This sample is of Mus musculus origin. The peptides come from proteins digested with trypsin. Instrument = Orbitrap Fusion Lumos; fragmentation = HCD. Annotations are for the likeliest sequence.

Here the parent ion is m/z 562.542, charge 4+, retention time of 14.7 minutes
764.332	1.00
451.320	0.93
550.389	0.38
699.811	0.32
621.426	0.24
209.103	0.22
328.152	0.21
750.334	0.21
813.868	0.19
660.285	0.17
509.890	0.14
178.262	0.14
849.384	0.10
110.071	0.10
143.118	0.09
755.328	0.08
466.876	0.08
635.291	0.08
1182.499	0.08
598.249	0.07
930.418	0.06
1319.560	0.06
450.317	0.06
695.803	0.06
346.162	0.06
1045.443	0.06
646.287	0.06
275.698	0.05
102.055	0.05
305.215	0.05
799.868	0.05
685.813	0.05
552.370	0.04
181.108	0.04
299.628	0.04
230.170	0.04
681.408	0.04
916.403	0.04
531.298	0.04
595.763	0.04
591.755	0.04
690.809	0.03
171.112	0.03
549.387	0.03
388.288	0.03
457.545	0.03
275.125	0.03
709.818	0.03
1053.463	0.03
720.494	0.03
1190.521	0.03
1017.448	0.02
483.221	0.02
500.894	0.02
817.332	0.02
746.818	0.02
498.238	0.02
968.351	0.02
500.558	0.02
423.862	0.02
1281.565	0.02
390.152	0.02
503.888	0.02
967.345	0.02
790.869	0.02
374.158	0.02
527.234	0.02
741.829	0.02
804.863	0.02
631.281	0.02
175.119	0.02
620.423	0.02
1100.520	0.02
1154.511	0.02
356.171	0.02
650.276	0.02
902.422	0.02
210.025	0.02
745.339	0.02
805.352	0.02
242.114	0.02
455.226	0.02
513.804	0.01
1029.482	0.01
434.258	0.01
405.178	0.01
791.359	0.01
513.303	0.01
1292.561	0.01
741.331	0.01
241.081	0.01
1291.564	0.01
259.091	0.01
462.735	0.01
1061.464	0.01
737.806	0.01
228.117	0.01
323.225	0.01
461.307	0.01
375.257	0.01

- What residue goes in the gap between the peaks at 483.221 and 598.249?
  Subtraction gives 115.028, which matches the residue mass of aspartate (D) (115.027).

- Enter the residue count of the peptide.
  Peptide length = 17 residues.

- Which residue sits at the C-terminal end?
  K, that is, lysine.

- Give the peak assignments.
  451.320 is y1 | 550.389 is y2 | 275.698 is y2++ | 621.426 is y3 | 720.494 is y4 | 209.103 is b2 | 346.162 is b3 | 483.221 is b4 | 242.114 is b4++ | 598.249 is b5 | 299.628 is b5++ | 356.171 is b6++ | 462.735 is b8++ | 635.291 is b11++ | 423.862 is b11+++ | 699.811 is b12++ | 466.876 is b12+++ | 764.332 is b13++ | 509.890 is b13+++ | 813.868 is b14++ | 849.384 is b15++ | 328.152 is b3-H2O | 690.809 is b12-H2O++ | 755.328 is b13-H2O++ | 804.863 is b14-H2O++ | 805.352 is b14-NH3++ | 181.108 is a2 | 455.226 is a4 | 143.118 is int(LG-CO) | 171.112 is int(LG) | 241.081 is int(EE-H2O) | 259.091 is int(EE) | 275.125 is int(HH) | 390.152 is int(HHD) | 102.055 is immonium E | 110.071 is immonium H | 305.215 is tag ion

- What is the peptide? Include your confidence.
  HAHHDLGRESEEEVAVK(tmtpro) [0.99]

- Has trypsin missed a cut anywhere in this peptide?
  Missed cleavage count: 1; located after R8.

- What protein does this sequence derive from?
  Histidine rich calcium binding protein (Hrc, G5E8J6), residues 412 to 428.

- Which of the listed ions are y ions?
  y1, y2, y3 and y4.

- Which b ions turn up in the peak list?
  b2, b3, b4, b5, b6, b8, b11, b12, b13, b14 and b15.